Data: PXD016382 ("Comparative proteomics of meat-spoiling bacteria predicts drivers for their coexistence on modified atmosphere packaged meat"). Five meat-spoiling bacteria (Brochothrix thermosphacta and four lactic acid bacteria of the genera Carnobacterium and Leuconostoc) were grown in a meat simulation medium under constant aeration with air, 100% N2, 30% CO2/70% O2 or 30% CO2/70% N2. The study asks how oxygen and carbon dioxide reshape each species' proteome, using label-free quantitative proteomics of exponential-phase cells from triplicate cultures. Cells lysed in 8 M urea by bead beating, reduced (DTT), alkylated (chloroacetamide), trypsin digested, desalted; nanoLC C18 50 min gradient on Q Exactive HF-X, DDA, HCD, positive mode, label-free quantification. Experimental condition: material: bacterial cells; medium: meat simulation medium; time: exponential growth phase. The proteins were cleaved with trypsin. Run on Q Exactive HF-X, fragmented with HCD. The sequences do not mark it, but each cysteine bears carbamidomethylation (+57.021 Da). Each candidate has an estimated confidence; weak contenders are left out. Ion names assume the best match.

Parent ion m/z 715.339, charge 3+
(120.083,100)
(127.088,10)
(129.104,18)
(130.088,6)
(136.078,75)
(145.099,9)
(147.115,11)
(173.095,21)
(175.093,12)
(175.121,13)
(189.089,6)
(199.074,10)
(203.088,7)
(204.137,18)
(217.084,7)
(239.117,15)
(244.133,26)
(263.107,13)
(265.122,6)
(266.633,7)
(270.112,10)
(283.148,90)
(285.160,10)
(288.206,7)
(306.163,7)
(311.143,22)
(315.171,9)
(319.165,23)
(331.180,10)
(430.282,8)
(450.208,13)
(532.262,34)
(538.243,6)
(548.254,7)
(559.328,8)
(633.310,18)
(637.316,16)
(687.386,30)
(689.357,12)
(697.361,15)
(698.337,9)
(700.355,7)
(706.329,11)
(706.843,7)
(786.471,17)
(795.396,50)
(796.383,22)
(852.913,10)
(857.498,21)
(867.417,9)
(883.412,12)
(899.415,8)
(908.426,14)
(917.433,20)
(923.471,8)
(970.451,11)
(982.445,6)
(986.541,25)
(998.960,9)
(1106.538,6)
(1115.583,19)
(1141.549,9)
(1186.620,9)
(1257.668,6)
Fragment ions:
imm F	120.083
y1-18	129.104
y1-17	130.088
imm Y	136.078
y1	147.115
internal DT-28	189.089
internal DT-18	199.074
y2	204.137
internal DT	217.084
a2	283.148
b2	311.143
y3	319.165
y4	450.208
y12(2+)	689.357
y6	700.355
y14(2+)	795.396
y15(2+)	852.913
y16-18(2+)	908.426
y16(2+)	917.433
y17(2+)	998.960
y9	1106.538
Possible identities:
- FYEDPDTGIKYDHLMN[+0.9840]GK: high
Modifications: deamidation on N16
Explained intensity: 49%
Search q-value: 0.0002
From protein: FAD:protein FMN transferase (RAK27_12655, A0AAW9K188)
Taxon: Carnobacterium maltaromaticum
Neutral mass: 2142.995 Da
Order not fixed by the main ion series: P5-D6, T7-I9, K10-D12, H13-L14